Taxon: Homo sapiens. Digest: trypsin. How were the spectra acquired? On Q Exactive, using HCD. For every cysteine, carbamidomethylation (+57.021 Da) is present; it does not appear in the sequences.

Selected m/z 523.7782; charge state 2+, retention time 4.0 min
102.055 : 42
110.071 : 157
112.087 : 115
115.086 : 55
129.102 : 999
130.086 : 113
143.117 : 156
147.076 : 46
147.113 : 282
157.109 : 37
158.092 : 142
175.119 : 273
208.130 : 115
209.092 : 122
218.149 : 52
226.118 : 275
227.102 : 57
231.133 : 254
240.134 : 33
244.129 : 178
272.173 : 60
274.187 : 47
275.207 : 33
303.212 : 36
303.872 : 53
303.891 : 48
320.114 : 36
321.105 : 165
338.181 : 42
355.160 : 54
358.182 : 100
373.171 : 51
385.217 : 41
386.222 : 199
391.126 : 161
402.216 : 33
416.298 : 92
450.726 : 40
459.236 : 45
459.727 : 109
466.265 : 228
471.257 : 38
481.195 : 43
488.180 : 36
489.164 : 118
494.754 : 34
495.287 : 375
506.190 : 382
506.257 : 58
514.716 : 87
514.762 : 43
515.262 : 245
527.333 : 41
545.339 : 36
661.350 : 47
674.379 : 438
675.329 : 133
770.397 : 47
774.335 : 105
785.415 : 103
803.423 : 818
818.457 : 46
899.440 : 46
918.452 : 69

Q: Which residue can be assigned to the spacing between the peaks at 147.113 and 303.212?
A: The spacing of 156.099 matches arginine (R), whose residue mass is 156.101.

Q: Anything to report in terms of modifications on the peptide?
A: The answer is no.

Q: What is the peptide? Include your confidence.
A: DKEEEIRK (prob. 0.99)

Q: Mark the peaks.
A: 129.102 (y1-H2O); 803.423 (y6); 674.379 (y5); 147.113 (y1); 226.118 (b2-H2O); 515.262 (prec-NH3^2+); 466.265 (y7^2+); 244.129 (b2); 112.087 (imm. R-NH3); 130.086 (y1-NH3); 785.415 (y6-H2O); 416.298 (y3); 227.102 (b2-NH3); 355.160 (b3-H2O); 373.171 (b3); 102.055 (imm. E); 527.333 (y4-H2O); 450.726 (b7^2+); 303.212 (y2); 545.339 (y4); 402.216 (y6^2+)

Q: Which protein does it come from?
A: Sodium/hydrogen exchanger 1 (SLC9A1, P19634), residues 626 to 633 (other genes whose proteins hold it: 1).

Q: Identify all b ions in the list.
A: b2, b3 and b7.

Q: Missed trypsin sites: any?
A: 2 in total, after K2 and R7.